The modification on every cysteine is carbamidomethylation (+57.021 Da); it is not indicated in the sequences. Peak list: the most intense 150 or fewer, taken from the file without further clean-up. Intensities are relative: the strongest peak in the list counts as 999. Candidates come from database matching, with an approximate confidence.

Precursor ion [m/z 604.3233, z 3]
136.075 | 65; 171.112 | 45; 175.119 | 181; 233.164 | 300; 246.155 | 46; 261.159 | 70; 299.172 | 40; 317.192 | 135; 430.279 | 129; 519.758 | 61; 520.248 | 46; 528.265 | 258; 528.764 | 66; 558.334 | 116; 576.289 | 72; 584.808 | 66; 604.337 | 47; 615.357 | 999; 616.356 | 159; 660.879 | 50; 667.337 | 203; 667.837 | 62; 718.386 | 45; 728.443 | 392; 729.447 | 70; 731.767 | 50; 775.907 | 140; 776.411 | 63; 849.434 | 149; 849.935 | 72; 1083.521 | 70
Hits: {"LFDDHK[GG]NVLGQLAAR": "99%"}
Theoretical neutral mass: 1809.9486 Da; Error: -0.3 ppm; Intensity explained: 77%; Bonds covered: 11 of 14; From protein: ATP-dependent RNA helicase DHX58 (Dhx58, Q99J87); Measured neutral mass: 1809.948 Da; Order taken from the database: H5-V8
Fragment matches:
171.112: internal LG
175.119: y1
233.164: a2
246.155: y2
261.159: b2
299.172: internal LGQ
317.192: y3
430.279: y4
558.334: y5
615.357: y6
616.356: y6 isotope
660.879: y11++
718.386: y12++
728.443: y7
729.447: y7 isotope
775.907: y13++
776.411: y13++ isotope
849.434: y14++
849.935: y14++ isotope
1083.521: b8

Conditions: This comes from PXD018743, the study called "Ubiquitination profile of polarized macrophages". This sample is of Mus musculus origin. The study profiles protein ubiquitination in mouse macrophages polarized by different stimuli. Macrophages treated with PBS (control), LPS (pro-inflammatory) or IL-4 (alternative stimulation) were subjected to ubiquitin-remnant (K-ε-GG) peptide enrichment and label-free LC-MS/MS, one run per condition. Sample details: material: macrophages; treatment: interleukin-4; extract: K-ε-GG ubiquitin remnant peptide enrichment. The digestion used trypsin. Tandem mass spectra were obtained on Q Exactive by means of HCD fragmentation.